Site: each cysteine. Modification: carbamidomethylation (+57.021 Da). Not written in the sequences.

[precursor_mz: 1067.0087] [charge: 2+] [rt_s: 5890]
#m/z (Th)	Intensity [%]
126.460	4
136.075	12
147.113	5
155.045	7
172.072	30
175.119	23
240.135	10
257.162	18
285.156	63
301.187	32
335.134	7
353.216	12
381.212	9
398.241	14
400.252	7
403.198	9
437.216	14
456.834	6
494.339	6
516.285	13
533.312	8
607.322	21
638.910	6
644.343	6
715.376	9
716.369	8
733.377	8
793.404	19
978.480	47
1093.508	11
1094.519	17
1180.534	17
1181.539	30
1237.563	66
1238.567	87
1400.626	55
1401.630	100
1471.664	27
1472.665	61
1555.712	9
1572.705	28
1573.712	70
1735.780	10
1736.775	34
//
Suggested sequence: GNLLYTAYGSN[+0.9840]GQWGLFDR - 0.99
Chemical formula: C97H137N25O30; Monoisotopic mass: 2131.9963 Da; Bonds covered: 14 of 18; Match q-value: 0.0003; Taxon: Pisum sativum; Precursor neutral mass: 2132.003 Da
Explained peaks: 136.075 (imm(Y)), 155.045 (b_2-NH3), 172.072 (b_2), 175.119 (y_1), 257.162 (a_3), 285.156 (b_3), 381.212 (b_4-NH3), 398.241 (b_4), 437.216 (y_3), 607.322 (y_5), 644.343 (b_6-H2O), 715.376 (b_7-H2O), 716.369 (b_7-NH3), 793.404 (y_6), 978.480 (y_8), 1093.508 (y_9), 1180.534 (y_10), 1237.563 (y_11), 1238.567 (y_11 isotope), 1400.626 (y_12), 1471.664 (y_13), 1572.705 (y_14), 1735.780 (y_15)

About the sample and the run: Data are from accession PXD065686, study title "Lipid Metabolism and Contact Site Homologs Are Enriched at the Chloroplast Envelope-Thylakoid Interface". The biological source of the sample is Lathyrus oleraceus. Sample details: material: chloroplast membrane fraction; extract: sucrose gradient membrane fraction, in-gel tryptic digest. The protease used was trypsin. Tandem mass spectra were obtained on Orbitrap Eclipse.